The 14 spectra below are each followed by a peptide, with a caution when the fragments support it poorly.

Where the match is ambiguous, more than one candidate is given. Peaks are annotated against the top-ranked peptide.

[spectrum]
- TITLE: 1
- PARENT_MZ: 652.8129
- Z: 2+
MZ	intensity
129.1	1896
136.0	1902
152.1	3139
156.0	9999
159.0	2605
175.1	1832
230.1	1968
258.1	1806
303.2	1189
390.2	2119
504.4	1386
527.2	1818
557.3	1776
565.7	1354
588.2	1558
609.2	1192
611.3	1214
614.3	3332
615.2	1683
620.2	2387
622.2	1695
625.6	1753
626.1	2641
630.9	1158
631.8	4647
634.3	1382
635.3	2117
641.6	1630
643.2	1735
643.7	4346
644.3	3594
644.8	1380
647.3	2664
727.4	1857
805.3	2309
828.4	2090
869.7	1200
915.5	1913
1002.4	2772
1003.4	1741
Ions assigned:
y4: 527.2
y5: 614.3
y6: 727.4
y7: 828.4
y10(2+): 565.7
b2: 175.1
b3 or y2: 303.2
y3 or b4: 390.2
y8 or b9: 915.5
b10 or y9: 1002.4
precursor-H2O(2+): 643.7
y5 M+1: 615.2
First choice: SSQSSTLSHSNR(+14.02)
Match confidence: probable, 85%
Runners-up: anything else (outside chance, 15%)
Modifications: methylation on R12; Share of listed intensity explained: 29%; Neutral mass: 1303.611 Da

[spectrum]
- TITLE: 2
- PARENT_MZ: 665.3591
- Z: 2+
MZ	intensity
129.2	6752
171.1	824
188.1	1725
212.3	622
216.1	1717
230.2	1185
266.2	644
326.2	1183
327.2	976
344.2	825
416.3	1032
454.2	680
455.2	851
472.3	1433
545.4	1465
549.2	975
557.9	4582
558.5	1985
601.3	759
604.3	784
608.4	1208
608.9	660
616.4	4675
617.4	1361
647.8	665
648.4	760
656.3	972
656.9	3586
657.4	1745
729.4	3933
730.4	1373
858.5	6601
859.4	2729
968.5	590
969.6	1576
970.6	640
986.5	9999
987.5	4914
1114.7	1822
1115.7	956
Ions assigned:
y4: 545.4
y5: 616.4
y6: 729.4
y7: 858.5
y8: 986.5
y9: 1114.7
y9(2+): 557.9
y10(2+): 608.4
b2: 216.1
b3: 344.2
b4: 472.3
b5: 601.3
y8-H2O: 968.5
y8-NH3: 969.6
b3-H2O: 326.2
b4-H2O: 454.2
b4-NH3: 455.2
a2: 188.1
precursor-H2O(2+): 656.9
y5 M+1: 617.4
y6 M+1: 730.4
y7 M+1: 859.4
y8-NH3 M+1: 970.6
y8 M+1: 987.5
y9 M+1: 1115.7
First choice: NTKQEIAE(+14.02)INR
Match confidence: uncertain, 50%
Runners-up: NTKQEIAEINR(+14.02) (outside chance, 35%)
Neutral mass: 1328.704 Da

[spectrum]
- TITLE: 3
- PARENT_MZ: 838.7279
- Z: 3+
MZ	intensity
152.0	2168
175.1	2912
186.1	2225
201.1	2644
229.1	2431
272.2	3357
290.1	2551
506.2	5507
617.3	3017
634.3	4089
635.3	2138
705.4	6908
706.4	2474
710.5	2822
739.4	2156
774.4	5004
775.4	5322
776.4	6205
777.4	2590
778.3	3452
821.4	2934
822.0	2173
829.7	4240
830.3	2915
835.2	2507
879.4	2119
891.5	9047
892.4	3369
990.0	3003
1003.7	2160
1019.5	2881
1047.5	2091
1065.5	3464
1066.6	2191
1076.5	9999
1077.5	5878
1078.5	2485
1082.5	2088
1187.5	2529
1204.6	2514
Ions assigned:
y2: 290.1
y4: 506.2
y5: 634.3
y6: 705.4
y7: 776.4
y8: 891.5
y9: 1019.5
y10: 1076.5
y11: 1204.6
b2: 229.1
b7: 778.3
b8: 879.4
b10: 1065.5
y2-H2O: 272.2
y5-NH3: 617.3
y11-NH3: 1187.5
b10-H2O: 1047.5
b15-H2O(2+): 739.4
a2: 201.1
y5 M+1: 635.3
y6 M+1: 706.4
y7 M+1: 777.4
y8 M+1: 892.4
b10 M+1: 1066.6
y10 M+1: 1077.5
First choice: LDQGNLHTSVSSAQGQDAAQSEE(+14.02)K
Match confidence: probable, 85%
Runners-up: anything else (outside chance, 15%)
Modifications: methylation on E23; Share of listed intensity explained: 68%; Neutral mass: 2513.162 Da

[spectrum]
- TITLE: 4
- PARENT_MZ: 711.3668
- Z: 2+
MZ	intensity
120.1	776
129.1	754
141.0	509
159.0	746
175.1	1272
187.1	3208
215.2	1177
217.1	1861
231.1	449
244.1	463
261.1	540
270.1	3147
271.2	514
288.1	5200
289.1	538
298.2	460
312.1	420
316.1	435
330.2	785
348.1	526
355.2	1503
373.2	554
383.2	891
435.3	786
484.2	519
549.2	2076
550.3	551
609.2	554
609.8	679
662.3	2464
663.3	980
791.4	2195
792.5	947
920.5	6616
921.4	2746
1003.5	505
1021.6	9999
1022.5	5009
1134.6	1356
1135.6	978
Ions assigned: none
First choice: not identified
Neutral mass: 1420.719 Da

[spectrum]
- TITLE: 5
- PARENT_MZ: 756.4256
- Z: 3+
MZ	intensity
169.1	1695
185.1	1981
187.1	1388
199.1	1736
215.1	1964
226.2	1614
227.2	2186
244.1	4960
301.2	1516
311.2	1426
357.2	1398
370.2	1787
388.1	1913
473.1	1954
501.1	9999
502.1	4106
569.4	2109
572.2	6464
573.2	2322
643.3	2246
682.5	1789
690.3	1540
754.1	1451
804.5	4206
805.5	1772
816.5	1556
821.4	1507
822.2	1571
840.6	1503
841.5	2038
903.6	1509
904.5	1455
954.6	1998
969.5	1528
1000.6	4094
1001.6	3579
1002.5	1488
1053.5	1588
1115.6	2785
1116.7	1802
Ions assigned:
y2: 244.1
y3: 357.2
y6: 690.3
y7: 804.5
y8: 903.6
y9: 1000.6
y9(2+): 501.1
y10: 1115.6
b2: 227.2
b3: 370.2
b5: 569.4
b6: 682.5
b8: 840.6
b10: 954.6
b11: 1053.5
y2-H2O: 226.2
a2: 199.1
y7 M+1: 805.5
y10 M+1: 1116.7
First choice: LLE(+14.02)AQIASGGVVDPVNSVFLPK
Match confidence: probable, 90%
Modifications: methylation on E3; Share of listed intensity explained: 53%; Neutral mass: 2266.255 Da

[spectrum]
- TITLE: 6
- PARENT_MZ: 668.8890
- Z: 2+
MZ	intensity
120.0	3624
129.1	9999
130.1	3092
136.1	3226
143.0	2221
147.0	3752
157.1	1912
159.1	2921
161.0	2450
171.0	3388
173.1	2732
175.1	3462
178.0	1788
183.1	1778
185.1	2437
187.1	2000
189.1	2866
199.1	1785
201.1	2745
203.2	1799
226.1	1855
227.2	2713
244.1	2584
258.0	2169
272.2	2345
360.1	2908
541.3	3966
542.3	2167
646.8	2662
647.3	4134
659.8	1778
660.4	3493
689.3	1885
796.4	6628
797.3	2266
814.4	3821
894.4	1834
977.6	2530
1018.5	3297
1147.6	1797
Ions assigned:
y1: 175.1
y3: 360.1
y7: 796.4
b2: 159.1
b3: 272.2
b5: 541.3
b9: 977.6
y1-H2O: 157.1
a3: 244.1
precursor-H2O(2+): 659.8
y7 M+1: 797.3
First choice: TGILRPPLEQGR
Match confidence: favoured, 80%
Runners-up: anything else (outside chance, 20%)
Neutral mass: 1335.763 Da

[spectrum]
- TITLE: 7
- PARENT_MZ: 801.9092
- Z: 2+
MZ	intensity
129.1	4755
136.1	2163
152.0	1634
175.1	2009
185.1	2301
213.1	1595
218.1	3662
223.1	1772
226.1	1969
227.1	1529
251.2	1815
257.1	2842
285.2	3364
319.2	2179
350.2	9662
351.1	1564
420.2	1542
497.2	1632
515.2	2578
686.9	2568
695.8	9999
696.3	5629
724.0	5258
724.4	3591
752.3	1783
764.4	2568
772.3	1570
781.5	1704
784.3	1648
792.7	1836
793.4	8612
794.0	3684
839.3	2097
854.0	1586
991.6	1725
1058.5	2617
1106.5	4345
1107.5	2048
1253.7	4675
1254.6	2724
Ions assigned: none
First choice: unidentified
Neutral mass: 1601.804 Da

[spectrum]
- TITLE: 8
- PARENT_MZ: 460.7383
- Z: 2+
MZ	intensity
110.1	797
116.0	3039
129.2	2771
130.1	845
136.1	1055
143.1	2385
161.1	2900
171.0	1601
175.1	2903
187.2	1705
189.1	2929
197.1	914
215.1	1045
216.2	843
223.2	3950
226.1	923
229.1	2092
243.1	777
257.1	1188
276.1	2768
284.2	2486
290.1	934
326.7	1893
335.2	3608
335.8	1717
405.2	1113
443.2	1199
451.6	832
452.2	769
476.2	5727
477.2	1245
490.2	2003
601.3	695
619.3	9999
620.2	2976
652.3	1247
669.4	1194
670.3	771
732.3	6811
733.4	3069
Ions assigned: none
First choice: none found
Neutral mass: 919.462 Da

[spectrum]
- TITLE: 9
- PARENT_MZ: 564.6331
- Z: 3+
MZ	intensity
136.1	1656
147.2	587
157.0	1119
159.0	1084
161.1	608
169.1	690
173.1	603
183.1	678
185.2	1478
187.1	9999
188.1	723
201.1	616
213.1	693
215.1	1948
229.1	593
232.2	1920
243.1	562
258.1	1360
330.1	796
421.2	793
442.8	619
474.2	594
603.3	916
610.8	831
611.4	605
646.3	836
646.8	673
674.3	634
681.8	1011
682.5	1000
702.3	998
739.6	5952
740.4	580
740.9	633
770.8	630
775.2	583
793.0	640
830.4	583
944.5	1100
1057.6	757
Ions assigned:
y1: 147.2
y4: 474.2
y5: 603.3
y6: 702.3
y7: 830.4
y8: 944.5
y9: 1057.6
y10(2+): 610.8
y11(2+): 646.3
y12(2+): 681.8
y13(2+): 739.6
b2: 215.1
b3: 330.1
a2: 187.1
Imm-Y: 136.1
First choice: DVDAAYLNKVELE(+14.02)AK
Match confidence: outside chance, 30%
Runners-up: DVDAAYLNKVELEAK(+14.02) (outside chance, 30%); DVDAAYLNKVE(+14.02)LEAK (outside chance, 5%); anything else (outside chance, 35%)
Neutral mass: 1690.877 Da

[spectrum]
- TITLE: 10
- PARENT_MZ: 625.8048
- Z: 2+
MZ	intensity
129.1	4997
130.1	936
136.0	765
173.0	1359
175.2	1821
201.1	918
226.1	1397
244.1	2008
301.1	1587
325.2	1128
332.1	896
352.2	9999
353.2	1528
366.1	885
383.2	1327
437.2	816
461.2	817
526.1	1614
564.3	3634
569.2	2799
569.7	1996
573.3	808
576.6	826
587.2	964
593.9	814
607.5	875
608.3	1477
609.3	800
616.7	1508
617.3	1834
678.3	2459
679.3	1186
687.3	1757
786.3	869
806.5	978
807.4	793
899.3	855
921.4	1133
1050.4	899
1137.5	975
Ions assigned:
y2: 352.2
y4: 564.3
y5: 678.3
y6: 806.5
y7: 921.4
y7(2+): 461.2
y8: 1050.4
y9: 1137.5
y9(2+): 569.2
b2: 201.1
b5: 573.3
b6: 687.3
b8: 899.3
a2: 173.0
precursor-H2O(2+): 616.7
Imm-Y: 136.0
y2 M+1: 353.2
y5 M+1: 679.3
First choice: ISEDKNPDYR(+14.02)
Match confidence: uncertain, 50%
Runners-up: ISEDKNPD(+14.02)YR (outside chance, 10%); anything else (uncertain, 40%)
Neutral mass: 1249.595 Da

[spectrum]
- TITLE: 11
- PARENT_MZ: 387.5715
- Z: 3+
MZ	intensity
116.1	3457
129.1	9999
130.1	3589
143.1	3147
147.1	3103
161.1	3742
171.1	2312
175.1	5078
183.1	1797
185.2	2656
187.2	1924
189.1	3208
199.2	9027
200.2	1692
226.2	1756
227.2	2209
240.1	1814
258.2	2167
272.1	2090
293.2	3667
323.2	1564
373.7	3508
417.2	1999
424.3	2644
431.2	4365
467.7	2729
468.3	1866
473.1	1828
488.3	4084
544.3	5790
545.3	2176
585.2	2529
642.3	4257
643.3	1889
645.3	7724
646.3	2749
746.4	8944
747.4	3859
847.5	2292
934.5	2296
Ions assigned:
y1: 175.1
y3: 431.2
y4: 544.3
y5: 645.3
y5(2+): 323.2
y6: 746.4
y6(2+): 373.7
y7: 847.5
y7(2+): 424.3
y8: 934.5
y8(2+): 467.7
b2: 227.2
a2: 199.2
y4 M+1: 545.3
y5 M+1: 646.3
y6 M+1: 747.4
First choice: IISTTTLNK(+14.02)R
Match confidence: uncertain, 60%
Runners-up: IISTTTLNKR(+14.02) (outside chance, 30%)
Neutral mass: 1159.693 Da

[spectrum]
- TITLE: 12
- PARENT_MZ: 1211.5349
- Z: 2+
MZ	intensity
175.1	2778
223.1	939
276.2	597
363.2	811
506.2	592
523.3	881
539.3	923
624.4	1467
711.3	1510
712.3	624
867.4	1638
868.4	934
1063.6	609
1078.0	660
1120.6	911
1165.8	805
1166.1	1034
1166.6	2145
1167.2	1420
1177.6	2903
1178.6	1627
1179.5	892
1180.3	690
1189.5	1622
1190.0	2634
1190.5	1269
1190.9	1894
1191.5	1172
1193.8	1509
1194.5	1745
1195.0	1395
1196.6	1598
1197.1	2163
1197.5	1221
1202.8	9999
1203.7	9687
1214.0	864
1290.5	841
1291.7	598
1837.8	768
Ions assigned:
y1: 175.1
y2: 276.2
y3: 363.2
y4: 523.3
y5: 624.4
y6: 711.3
y8: 867.4
y12: 1194.5
y4-NH3: 506.2
y10-NH3: 1063.6
y11-NH3: 1120.6
y12-NH3: 1177.6
y13-NH3: 1290.5
a2: 223.1
precursor-H2O(2+): 1202.8
y8 M+1: 868.4
y12-NH3 M+1: 1178.6
y13-NH3 M+1: 1291.7
First choice: SYGGGFGGGSC(+57.02)QLGGGRGVSTC(+57.02)STR
Match confidence: probable, 90%
Modifications: carbamidomethylation on C11 and carbamidomethylation on C22; Share of listed intensity explained: 46%; Neutral mass: 2421.055 Da; Peptide ends: one end was not made by the enzyme

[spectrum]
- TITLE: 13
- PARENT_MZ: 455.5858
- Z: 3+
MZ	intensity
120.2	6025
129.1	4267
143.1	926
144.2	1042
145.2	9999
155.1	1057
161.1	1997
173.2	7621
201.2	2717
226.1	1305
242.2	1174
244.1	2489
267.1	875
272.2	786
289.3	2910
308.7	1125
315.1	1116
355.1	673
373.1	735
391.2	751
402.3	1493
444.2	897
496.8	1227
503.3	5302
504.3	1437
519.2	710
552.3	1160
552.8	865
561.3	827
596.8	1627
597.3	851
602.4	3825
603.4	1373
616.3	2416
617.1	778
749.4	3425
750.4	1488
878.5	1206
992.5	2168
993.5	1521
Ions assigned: none
First choice: not identified
Neutral mass: 1363.736 Da

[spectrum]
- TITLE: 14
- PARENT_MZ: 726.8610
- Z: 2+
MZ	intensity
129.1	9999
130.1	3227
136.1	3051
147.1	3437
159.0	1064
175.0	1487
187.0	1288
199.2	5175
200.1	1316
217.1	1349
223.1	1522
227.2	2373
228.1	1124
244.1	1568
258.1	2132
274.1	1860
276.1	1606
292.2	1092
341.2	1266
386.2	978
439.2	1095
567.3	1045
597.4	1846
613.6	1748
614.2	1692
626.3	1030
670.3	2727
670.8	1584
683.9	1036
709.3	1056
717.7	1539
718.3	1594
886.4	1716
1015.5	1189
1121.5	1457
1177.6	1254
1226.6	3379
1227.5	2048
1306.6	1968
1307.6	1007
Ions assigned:
y1: 147.1
y2: 276.1
y3: 439.2
y4: 567.3
y9: 1226.6
y10(2+): 670.3
b2: 227.2
b3: 341.2
b6(2+): 386.2
b7: 886.4
b9: 1177.6
b10: 1306.6
y1-H2O: 129.1
y2-H2O: 258.1
a2: 199.2
precursor-H2O(2+): 717.7
Imm-Y: 136.1
y9 M+1: 1227.5
b10 M+1: 1307.6
First choice: ILNE(+14.02)MRDQYEK
Match confidence: uncertain, 45%
Runners-up: ILNEMR(+14.02)DQYEK (outside chance, 35%); ILNEMRD(+14.02)QYEK (outside chance, 5%)
Neutral mass: 1451.707 Da

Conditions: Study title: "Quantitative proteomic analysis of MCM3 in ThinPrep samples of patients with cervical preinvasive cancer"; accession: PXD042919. Taxonomy: Homo sapiens. Pilot clinical proteomics study testing whether proteins measured in residual ThinPrep cervical cytology samples (notably MCM3 and EVPL) can discriminate women with no lesion (NILM), ASC-US and low-grade lesion or worse (≥LSIL). These runs are the label-free DDA shotgun analyses of individual patient ThinPrep samples, measured in monthly batches on two Orbitrap instruments; targeted PRM was used for quantification. Digestion enzyme: trypsin. Fragment masses are of low resolution, good to about 0.5 m/z.